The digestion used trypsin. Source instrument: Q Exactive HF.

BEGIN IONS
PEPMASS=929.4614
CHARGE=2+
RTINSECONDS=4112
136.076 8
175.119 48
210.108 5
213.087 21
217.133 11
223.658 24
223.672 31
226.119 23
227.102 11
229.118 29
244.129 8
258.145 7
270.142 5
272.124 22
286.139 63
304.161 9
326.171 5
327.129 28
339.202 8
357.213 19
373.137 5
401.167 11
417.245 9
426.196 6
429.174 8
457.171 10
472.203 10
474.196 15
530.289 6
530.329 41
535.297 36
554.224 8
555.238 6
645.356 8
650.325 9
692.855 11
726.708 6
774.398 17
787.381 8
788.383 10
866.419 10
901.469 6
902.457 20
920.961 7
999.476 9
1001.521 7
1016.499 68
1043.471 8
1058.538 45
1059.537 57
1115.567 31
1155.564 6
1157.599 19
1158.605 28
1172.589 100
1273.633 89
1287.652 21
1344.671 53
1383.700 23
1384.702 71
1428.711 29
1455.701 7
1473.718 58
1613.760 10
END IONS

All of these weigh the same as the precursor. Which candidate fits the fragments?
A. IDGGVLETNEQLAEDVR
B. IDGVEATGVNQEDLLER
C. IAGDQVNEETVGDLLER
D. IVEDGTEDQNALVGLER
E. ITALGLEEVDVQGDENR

B, which is IDGVEATGVNQEDLLER. In terms of matched b and y ions, the counts are 3 for A, 15 for B, 5 for C, 4 for D and 1 for E.

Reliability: almost certain
What each peak is: 175.119 is y1; 229.118 is b2; 258.145 is a3; 272.124 is int DGV; 286.139 is b3; 304.161 is y2; 373.137 is int QED; 401.167 is int DGVE; 417.245 is y3; 530.329 is y4; 645.356 is y5; 774.398 is y6; 902.457 is y7; 999.476 is y8-NH3; 1016.499 is y8; 1115.567 is y9; 1155.564 is y10-NH3; 1172.589 is y10; 1273.633 is y11; 1344.671 is y12; 1455.701 is y13-H2O; 1473.718 is y13